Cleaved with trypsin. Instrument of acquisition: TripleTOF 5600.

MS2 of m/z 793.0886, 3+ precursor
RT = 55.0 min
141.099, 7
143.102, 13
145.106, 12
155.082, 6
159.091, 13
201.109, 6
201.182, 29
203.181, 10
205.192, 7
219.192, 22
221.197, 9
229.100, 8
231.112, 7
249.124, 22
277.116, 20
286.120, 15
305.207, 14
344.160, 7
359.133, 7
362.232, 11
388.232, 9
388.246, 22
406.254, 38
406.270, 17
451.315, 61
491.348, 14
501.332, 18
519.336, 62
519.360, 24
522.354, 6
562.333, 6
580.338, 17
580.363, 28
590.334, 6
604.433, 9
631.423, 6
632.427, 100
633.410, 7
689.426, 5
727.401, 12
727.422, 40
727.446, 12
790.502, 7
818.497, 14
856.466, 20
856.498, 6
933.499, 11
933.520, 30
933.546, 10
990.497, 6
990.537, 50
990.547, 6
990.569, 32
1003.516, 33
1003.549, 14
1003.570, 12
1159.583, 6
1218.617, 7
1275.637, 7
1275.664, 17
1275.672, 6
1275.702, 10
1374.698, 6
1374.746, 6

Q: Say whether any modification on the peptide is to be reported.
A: Yes, the peptide has an iTRAQ 8-plex tag on the N-terminus, deamidation on N5 and an iTRAQ 8-plex tag on K15.

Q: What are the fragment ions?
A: 451.315 y1; 580.363 y2; 727.422 y3; 856.466 y4; 1003.549 y5; 406.254 b1; 519.336 b2; 632.427 b3; 818.497 b4; 933.546 b5; 990.547 b6; 1218.617 b8; 1275.672 b9; 1374.746 b10; 501.332 b2-H2O; 491.348 a2; 604.433 a3; 790.502 a4; 155.082 int GP; 229.100 int PM; 249.124 int FE-CO; 277.116 int FE; 286.120 int GPM; 359.133 int WN[Deamidated]G; 159.091 immonium W

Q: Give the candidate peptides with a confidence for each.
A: [iTRAQ8plex]-TIIWN[Deamidated]GPMGVFEFEK[iTRAQ8plex]
Estimated confidence: 99%

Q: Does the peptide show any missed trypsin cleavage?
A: No missed sites.

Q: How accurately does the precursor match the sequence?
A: Theoretical m/z 793.0956; mass error -8.8 ppm.